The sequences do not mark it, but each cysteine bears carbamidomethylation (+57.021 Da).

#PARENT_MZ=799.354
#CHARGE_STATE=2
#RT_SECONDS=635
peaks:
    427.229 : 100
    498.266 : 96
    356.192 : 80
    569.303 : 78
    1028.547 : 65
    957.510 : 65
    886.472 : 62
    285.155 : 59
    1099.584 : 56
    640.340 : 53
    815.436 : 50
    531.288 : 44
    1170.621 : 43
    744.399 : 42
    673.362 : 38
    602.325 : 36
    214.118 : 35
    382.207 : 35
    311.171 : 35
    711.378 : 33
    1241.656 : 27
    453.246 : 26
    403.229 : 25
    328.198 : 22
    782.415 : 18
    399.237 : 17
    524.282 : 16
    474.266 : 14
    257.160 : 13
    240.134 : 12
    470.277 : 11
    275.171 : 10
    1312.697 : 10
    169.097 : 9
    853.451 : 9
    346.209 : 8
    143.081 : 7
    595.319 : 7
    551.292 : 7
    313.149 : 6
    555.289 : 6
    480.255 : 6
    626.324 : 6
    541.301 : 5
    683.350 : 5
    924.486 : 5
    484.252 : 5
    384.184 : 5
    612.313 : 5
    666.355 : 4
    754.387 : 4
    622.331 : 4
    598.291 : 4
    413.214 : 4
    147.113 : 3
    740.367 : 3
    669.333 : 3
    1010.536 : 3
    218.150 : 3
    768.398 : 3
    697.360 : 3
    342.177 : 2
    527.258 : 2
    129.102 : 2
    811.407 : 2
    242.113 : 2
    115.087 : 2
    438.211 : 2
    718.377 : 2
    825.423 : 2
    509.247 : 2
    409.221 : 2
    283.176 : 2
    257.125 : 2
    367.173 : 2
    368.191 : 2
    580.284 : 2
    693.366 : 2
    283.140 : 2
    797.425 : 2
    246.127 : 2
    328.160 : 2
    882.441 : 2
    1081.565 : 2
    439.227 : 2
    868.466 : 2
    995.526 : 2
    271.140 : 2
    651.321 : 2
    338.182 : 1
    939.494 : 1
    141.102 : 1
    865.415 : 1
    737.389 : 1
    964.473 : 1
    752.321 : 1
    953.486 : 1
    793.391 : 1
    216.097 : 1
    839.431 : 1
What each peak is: 246.127 a2 | 752.321 y6 | 865.415 y7 | 964.473 y8
ID: CLEACVISEETMR
Match confidence: 90%
Alternatives: none in contention
Theoretical neutral mass: 1596.6946 Da
Matched intensity: 0%
Neutral mass: 1596.693 Da
Order not shown by the fragments: C1-C5, S8-R13
Further peaks fit a co-eluting peptide: AAAAAAAAAAAAAAAGAGAGAK, charge 2, m/z 798.93; its peaks: 143.081 b2 | 147.113 y1 | 214.118 b3 | 218.150 y2 | 275.171 y3 | 285.155 b4 | 346.209 y4 | 356.192 b5 | 403.229 y5 | 427.229 b6 | 474.266 y6 | 498.266 b7 | 531.288 y7 | 569.303 b8 | 602.325 y8 | 640.340 b9 | 673.362 y9 | 711.378 b10 | 744.399 y10 | 782.415 b11 | 815.436 y11 | 853.451 b12 | 886.472 y12 | 924.486 b13 | 957.510 y13 | 995.526 b14 | 1028.547 y14 | 1099.584 y15 | 1170.621 y16 | 1241.656 y17 | 1312.697 y18

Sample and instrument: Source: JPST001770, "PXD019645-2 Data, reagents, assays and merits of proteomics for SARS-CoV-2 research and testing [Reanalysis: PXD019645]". The proteins had been digested by trypsin. Note that the instrument was Orbitrap Fusion Lumos.